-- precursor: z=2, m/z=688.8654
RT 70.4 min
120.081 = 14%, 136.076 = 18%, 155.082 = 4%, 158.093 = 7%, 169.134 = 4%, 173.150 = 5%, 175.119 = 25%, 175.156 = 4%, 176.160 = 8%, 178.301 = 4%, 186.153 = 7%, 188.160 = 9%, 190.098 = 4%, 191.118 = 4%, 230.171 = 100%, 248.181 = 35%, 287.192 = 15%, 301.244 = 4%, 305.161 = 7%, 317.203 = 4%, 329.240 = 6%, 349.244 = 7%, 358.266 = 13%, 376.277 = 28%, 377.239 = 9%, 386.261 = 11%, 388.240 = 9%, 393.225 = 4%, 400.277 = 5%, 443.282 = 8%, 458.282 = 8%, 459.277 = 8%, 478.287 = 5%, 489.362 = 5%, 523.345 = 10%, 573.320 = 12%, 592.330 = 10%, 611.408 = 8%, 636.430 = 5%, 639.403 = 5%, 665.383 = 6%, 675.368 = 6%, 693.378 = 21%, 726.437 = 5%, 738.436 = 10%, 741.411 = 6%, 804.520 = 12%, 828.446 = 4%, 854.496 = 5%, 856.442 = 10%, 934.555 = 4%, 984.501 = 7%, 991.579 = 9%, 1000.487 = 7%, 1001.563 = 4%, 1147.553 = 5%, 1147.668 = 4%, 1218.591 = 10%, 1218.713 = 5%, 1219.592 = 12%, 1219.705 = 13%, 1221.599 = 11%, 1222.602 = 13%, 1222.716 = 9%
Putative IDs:
- [TMT6plex]-FTNTYQAFR (confident)
Molecular formula: C61[13C]4H94N15[15N]O17
Matched intensity: 41%
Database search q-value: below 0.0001
Measured neutral mass: 1375.716 Da
Stretches of unproven order: A7-F8
Interpreted peaks: 175.119 (y1 +R); 393.225 (y3 +AF); 1000.487 (y8); 377.239 (b1 +[TMT6plex]-F); 478.287 (b2 +T); 592.330 (b3 +N); 693.378 (b4 +T); 856.442 (b5 +Y); 984.501 (b6 +Q); 158.093 (y1-NH3); 305.161 (y2-NH3); 675.368 (b4-H2O); 349.244 (a1); 665.383 (a4); 828.446 (a5); 120.081 (imm(F)); 136.076 (imm(Y)); 230.171 (tag ion)

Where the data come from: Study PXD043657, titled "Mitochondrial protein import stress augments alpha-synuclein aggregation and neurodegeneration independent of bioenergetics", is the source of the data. The sample derives from Mus musculus. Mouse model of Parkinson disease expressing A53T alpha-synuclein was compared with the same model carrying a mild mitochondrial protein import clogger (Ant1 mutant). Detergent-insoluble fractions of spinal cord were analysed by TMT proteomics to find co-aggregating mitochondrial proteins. The protein sample was treated with trypsin for digestion. The instrument was Orbitrap Fusion Lumos.